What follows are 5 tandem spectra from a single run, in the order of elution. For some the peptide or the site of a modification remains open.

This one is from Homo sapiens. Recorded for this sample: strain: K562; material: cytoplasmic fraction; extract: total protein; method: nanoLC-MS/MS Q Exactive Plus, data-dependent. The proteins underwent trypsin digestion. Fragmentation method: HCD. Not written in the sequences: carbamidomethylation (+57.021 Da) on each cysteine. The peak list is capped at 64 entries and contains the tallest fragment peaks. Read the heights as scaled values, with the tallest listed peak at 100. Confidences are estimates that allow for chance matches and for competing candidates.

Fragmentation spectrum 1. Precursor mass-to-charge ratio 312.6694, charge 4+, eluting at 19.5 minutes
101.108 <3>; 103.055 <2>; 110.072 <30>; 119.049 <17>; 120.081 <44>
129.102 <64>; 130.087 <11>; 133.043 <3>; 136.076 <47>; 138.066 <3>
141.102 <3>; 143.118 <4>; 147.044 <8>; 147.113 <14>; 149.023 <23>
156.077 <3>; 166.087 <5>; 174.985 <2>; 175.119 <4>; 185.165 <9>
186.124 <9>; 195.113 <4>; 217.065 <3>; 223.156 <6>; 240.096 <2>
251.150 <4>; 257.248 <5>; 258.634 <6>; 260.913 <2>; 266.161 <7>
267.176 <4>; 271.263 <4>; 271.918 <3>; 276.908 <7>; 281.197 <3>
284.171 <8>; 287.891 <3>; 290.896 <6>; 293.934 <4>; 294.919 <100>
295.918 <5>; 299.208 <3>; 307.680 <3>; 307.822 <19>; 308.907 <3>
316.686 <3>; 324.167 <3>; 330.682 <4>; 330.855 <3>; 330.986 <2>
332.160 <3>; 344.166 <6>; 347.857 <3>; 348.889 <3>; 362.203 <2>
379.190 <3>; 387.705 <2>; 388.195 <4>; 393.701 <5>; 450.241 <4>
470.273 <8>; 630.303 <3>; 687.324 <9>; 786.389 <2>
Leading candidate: YGKIVGCSVHK
Conf.: 99%
Elemental formula: C55H90N16O15S
Order taken from the database: G2-K3, S8-V9
Peak identities:
101.108 <3> [imm K]; 103.055 <2> [?]; 110.072 <30> [imm H]; 119.049 <17> [?]; 120.081 <44> [?]
129.102 <64> [y1-H2O+]; 130.087 <11> [y1-NH3+]; 133.043 <3> [imm C(cam)]; 136.076 <47> [imm Y]; 138.066 <3> [?]
141.102 <3> [?]; 143.118 <4> [?]; 147.044 <8> [?]; 147.113 <14> [y1+]; 149.023 <23> [?]
156.077 <3> [?]; 166.087 <5> [?]; 174.985 <2> [?]; 175.119 <4> [?]; 185.165 <9> [?]
186.124 <9> [?]; 195.113 <4> [?]; 217.065 <3> [?]; 223.156 <6> [?]; 240.096 <2> [?]
251.150 <4> [?]; 257.248 <5> [?]; 258.634 <6> [?]; 260.913 <2> [?]; 266.161 <7> [y2-H2O+]
267.176 <4> [?]; 271.263 <4> [?]; 271.918 <3> [?]; 276.908 <7> [?]; 281.197 <3> [?]
284.171 <8> [y2+]; 287.891 <3> [?]; 290.896 <6> [?]; 293.934 <4> [?]; 294.919 <100> [?]
295.918 <5> [?]; 299.208 <3> [GKI internal]; 307.680 <3> [?]; 307.822 <19> [?]; 308.907 <3> [?]
316.686 <3> [?]; 324.167 <3> [SVH internal]; 330.682 <4> [?]; 330.855 <3> [?]; 330.986 <2> [?]
332.160 <3> [b3-NH3+]; 344.166 <6> [y6++]; 347.857 <3> [?]; 348.889 <3> [?]; 362.203 <2> [y10+++]
379.190 <3> [?]; 387.705 <2> [?]; 388.195 <4> [?]; 393.701 <5> [y7++]; 450.241 <4> [y8++]
470.273 <8> [y4+]; 630.303 <3> [y5+]; 687.324 <9> [y6+]; 786.389 <2> [y7+]

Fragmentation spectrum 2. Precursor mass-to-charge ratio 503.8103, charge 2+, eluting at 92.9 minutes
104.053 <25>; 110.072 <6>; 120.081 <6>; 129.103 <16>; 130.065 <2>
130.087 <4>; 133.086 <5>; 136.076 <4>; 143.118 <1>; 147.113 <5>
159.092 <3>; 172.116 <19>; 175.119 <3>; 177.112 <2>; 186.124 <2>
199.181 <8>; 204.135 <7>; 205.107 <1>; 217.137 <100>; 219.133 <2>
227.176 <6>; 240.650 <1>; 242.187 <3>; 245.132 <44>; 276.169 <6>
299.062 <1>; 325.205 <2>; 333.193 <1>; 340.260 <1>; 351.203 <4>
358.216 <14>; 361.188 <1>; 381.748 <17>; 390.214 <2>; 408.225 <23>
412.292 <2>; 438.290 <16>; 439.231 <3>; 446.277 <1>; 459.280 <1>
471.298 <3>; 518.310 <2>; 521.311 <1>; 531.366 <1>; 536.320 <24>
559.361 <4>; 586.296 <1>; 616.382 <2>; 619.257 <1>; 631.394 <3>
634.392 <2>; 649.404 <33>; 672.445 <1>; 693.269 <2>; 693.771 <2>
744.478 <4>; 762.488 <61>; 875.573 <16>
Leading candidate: MLLLKGFGK
Conf.: 99%
Elemental formula: C48H83N11O10S
From protein: Pyridoxine-5'-phosphate oxidase (PNPO, Q9NVS9)
Residues: 96-104
Species: Homo sapiens
Order taken from the database: none
Peak identities:
104.053 <25> [imm M]; 110.072 <6> [?]; 120.081 <6> [imm F]; 129.103 <16> [y1-H2O+]; 130.065 <2> [?]
130.087 <4> [y1-NH3+]; 133.086 <5> [?]; 136.076 <4> [?]; 143.118 <1> [?]; 147.113 <5> [y1+]
159.092 <3> [?]; 172.116 <19> [?]; 175.119 <3> [?]; 177.112 <2> [?]; 186.124 <2> [y2-H2O+]
199.181 <8> [LL-CO internal]; 204.135 <7> [y2+]; 205.107 <1> [?]; 217.137 <100> [a2+]; 219.133 <2> [?]
227.176 <6> [LL internal]; 240.650 <1> [?]; 242.187 <3> [LK internal]; 245.132 <44> [b2+]; 276.169 <6> [?]
299.062 <1> [?]; 325.205 <2> [y6++]; 333.193 <1> [y3-H2O+]; 340.260 <1> [LLL internal]; 351.203 <4> [y3+]
358.216 <14> [b3+]; 361.188 <1> [?]; 381.748 <17> [y7++]; 390.214 <2> [y4-H2O+]; 408.225 <23> [y4+]
412.292 <2> [LLKG internal]; 438.290 <16> [y8++]; 439.231 <3> [?]; 446.277 <1> [LKGF internal]; 459.280 <1> [?]
471.298 <3> [b4+]; 518.310 <2> [?]; 521.311 <1> [?]; 531.366 <1> [?]; 536.320 <24> [y5+]
559.361 <4> [?]; 586.296 <1> [?]; 616.382 <2> [?]; 619.257 <1> [?]; 631.394 <3> [?]
634.392 <2> [?]; 649.404 <33> [y6+]; 672.445 <1> [?]; 693.269 <2> [?]; 693.771 <2> [?]
744.478 <4> [?]; 762.488 <61> [y7+]; 875.573 <16> [y8+]

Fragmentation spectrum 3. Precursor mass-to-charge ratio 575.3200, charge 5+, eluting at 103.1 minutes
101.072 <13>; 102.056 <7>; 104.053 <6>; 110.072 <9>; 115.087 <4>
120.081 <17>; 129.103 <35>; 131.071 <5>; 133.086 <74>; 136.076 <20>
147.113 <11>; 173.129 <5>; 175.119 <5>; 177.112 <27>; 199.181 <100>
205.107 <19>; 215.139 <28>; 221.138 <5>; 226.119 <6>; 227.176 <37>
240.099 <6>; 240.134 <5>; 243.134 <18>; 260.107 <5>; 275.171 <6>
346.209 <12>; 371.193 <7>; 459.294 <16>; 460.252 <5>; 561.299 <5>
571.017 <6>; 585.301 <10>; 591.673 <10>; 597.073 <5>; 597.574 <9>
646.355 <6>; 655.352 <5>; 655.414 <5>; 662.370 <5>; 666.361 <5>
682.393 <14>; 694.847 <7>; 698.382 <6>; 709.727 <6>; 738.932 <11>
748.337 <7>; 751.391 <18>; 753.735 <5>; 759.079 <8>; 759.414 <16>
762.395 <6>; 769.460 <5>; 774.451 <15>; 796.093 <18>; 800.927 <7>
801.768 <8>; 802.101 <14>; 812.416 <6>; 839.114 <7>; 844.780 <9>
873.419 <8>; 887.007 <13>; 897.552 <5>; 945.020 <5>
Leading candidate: LILEQMQKDPQALSEHLKNPVIAQK via the M+1 peak
Conf.: 65%
Could also be: LILEQ[Deamidated]MQKDPQALSEHLKNPVIAQK [10%]; LILEQMQ[Deamidated]KDPQALSEHLKNPVIAQK [10%]
From protein: Stress-induced-phosphoprotein 1 (STIP1, P31948)
Residues: 506-530
Species: Homo sapiens
Peak identities (first sequence):
101.072 <13> [imm Q]; 102.056 <7> [imm E]; 104.053 <6> [imm M]; 110.072 <9> [imm H]; 115.087 <4> [?]
120.081 <17> [?]; 129.103 <35> [y1-H2O+]; 131.071 <5> [?]; 133.086 <74> [?]; 136.076 <20> [?]
147.113 <11> [y1+]; 173.129 <5> [?]; 175.119 <5> [?]; 177.112 <27> [?]; 199.181 <100> [a2+]
205.107 <19> [?]; 215.139 <28> [?]; 221.138 <5> [?]; 226.119 <6> [?]; 227.176 <37> [b2+]
240.099 <6> [?]; 240.134 <5> [?]; 243.134 <18> [?]; 260.107 <5> [?]; 275.171 <6> [y2+]
346.209 <12> [y3+]; 371.193 <7> [LEQ internal]; 459.294 <16> [y4+]; 460.252 <5> [?]; 561.299 <5> [?]
571.017 <6> [?]; 585.301 <10> [?]; 591.673 <10> [y16+++]; 597.073 <5> [?]; 597.574 <9> [?]
646.355 <6> [?]; 655.352 <5> [?]; 655.414 <5> [y6+]; 662.370 <5> [?]; 666.361 <5> [?]
682.393 <14> [y12++]; 694.847 <7> [?]; 698.382 <6> [?]; 709.727 <6> [?]; 738.932 <11> [y13++]
748.337 <7> [?]; 751.391 <18> [?]; 753.735 <5> [?]; 759.079 <8> [y20+++]; 759.414 <16> [y20+++ 13C]
762.395 <6> [?]; 769.460 <5> [y7+]; 774.451 <15> [y14++]; 796.093 <18> [?]; 800.927 <7> [?]
801.768 <8> [y21+++]; 802.101 <14> [y21+++ 13C]; 812.416 <6> [?]; 839.114 <7> [?]; 844.780 <9> [y22+++]
873.419 <8> [?]; 887.007 <13> [y16++]; 897.552 <5> [y8+]; 945.020 <5> [?]

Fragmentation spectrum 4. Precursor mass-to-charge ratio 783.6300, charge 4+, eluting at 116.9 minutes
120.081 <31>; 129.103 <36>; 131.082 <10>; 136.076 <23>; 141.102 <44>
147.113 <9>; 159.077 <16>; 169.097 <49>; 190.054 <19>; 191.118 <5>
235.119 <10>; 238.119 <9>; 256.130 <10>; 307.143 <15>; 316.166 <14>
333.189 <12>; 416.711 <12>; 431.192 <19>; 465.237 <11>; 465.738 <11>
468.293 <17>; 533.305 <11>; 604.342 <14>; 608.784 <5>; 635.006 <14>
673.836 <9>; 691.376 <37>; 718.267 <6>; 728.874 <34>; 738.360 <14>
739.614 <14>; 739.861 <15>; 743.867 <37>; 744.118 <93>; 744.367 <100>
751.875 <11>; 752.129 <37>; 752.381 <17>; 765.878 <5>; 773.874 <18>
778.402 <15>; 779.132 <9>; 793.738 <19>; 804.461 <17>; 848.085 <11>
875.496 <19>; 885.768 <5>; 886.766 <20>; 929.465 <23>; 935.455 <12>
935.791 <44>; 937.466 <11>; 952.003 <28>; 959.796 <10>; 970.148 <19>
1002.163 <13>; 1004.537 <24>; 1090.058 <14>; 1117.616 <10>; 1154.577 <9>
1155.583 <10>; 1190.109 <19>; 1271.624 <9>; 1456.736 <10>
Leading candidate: ASPAFDYAEFEPHIVPSTKNPHQLFCK via the M+1 peak
Conf.: 90%
Elemental formula: C144H208N36O41S
From protein: Surfeit locus protein 2 (SURF2, Q15527)
Residues: 58-84
Species: Homo sapiens
Order taken from the database: A1-S2, F5-D6, F10-E11, P12-I14, P16-N20, H22-F25
Peak identities:
120.081 <31> [imm F]; 129.103 <36> [y1-H2O+]; 131.082 <10> [a2+]; 136.076 <23> [imm Y]; 141.102 <44> [?]
147.113 <9> [y1+]; 159.077 <16> [b2+]; 169.097 <49> [?]; 190.054 <19> [?]; 191.118 <5> [?]
235.119 <10> [?]; 238.119 <9> [b3-H2O+]; 256.130 <10> [b3+]; 307.143 <15> [y2+]; 316.166 <14> [PAF internal]
333.189 <12> [?]; 416.711 <12> [y6++]; 431.192 <19> [PAFD internal]; 465.237 <11> [y7++]; 465.738 <11> [y7++ 13C]
468.293 <17> [?]; 533.305 <11> [?]; 604.342 <14> [?]; 608.784 <5> [?]; 635.006 <14> [y16+++]
673.836 <9> [?]; 691.376 <37> [?]; 718.267 <6> [?]; 728.874 <34> [y12++]; 738.360 <14> [?]
739.614 <14> [?]; 739.861 <15> [?]; 743.867 <37> [y25++++]; 744.118 <93> [y25++++ 13C]; 744.367 <100> [y25++++ 13C2]
751.875 <11> [?]; 752.129 <37> [?]; 752.381 <17> [?]; 765.878 <5> [?]; 773.874 <18> [?]
778.402 <15> [y13++]; 779.132 <9> [prec-NH3++++]; 793.738 <19> [y20+++]; 804.461 <17> [?]; 848.085 <11> [y21+++]
875.496 <19> [?]; 885.768 <5> [?]; 886.766 <20> [?]; 929.465 <23> [y7+]; 935.455 <12> [y23+++]
935.791 <44> [y23+++ 13C]; 937.466 <11> [?]; 952.003 <28> [y16++]; 959.796 <10> [?]; 970.148 <19> [?]
1002.163 <13> [?]; 1004.537 <24> [?]; 1090.058 <14> [y18++]; 1117.616 <10> [?]; 1154.577 <9> [y19++]
1155.583 <10> [?]; 1190.109 <19> [y20++]; 1271.624 <9> [y21++]; 1456.736 <10> [y12+]

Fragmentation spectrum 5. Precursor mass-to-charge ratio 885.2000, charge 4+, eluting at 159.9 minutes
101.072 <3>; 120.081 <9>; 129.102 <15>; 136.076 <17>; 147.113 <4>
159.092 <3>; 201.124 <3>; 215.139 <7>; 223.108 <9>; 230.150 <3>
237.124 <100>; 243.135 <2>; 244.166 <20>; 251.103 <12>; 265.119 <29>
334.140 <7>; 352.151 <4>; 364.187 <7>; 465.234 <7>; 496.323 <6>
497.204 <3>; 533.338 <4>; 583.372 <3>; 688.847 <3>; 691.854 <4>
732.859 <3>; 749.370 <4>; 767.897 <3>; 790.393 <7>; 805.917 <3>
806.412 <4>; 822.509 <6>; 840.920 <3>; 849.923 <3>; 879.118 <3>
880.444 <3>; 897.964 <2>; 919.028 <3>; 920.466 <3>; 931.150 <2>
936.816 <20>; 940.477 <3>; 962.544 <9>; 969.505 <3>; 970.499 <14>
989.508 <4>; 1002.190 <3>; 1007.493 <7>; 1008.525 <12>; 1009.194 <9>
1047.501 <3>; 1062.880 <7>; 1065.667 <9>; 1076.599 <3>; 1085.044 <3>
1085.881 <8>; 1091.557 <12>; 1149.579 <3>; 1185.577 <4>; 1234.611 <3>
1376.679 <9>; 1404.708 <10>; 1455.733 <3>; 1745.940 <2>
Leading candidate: TYSYLTPDLWKETVFTKSPYQEFTDHLVK via the M+1 peak
Conf.: 90%
Elemental formula: C167H242N36O49
From protein: Small ribosomal subunit protein uS5 (RPS2, P15880)
Residues: 247-275
Species: Homo sapiens
Order taken from the database: T1-Y2, Y4-L5, P7-K11, T13-V14, F15-S18, P19-D25, H26-V28
Peak identities:
101.072 <3> [imm Q]; 120.081 <9> [imm F]; 129.102 <15> [y1-H2O+]; 136.076 <17> [imm Y]; 147.113 <4> [y1+]
159.092 <3> [imm W]; 201.124 <3> [TV internal]; 215.139 <7> [LT internal]; 223.108 <9> [YS-CO internal]; 230.150 <3> [TK internal]
237.124 <100> [a2+]; 243.135 <2> [?]; 244.166 <20> [?]; 251.103 <12> [YS internal]; 265.119 <29> [b2+]
334.140 <7> [b3-H2O+]; 352.151 <4> [b3+]; 364.187 <7> [SYL internal]; 465.234 <7> [SYLT internal]; 496.323 <6> [y4+]
497.204 <3> [b4-H2O+]; 533.338 <4> [?]; 583.372 <3> [?]; 688.847 <3> [y11++]; 691.854 <4> [?]
732.859 <3> [?]; 749.370 <4> [b12++]; 767.897 <3> [?]; 790.393 <7> [?]; 805.917 <3> [?]
806.412 <4> [?]; 822.509 <6> [?]; 840.920 <3> [b14-NH3++]; 849.923 <3> [?]; 879.118 <3> [?]
880.444 <3> [prec-H2O++++]; 897.964 <2> [?]; 919.028 <3> [?]; 920.466 <3> [y15++]; 931.150 <2> [?]
936.816 <20> [y23+++]; 940.477 <3> [?]; 962.544 <9> [?]; 969.505 <3> [?]; 970.499 <14> [y24+++]
989.508 <4> [?]; 1002.190 <3> [?]; 1007.493 <7> [?]; 1008.525 <12> [?]; 1009.194 <9> [?]
1047.501 <3> [?]; 1062.880 <7> [?]; 1065.667 <9> [?]; 1076.599 <3> [?]; 1085.044 <3> [y18++]
1085.881 <8> [?]; 1091.557 <12> [y27+++]; 1149.579 <3> [?]; 1185.577 <4> [?]; 1234.611 <3> [?]
1376.679 <9> [y11+]; 1404.708 <10> [y23++]; 1455.733 <3> [?]; 1745.940 <2> [?]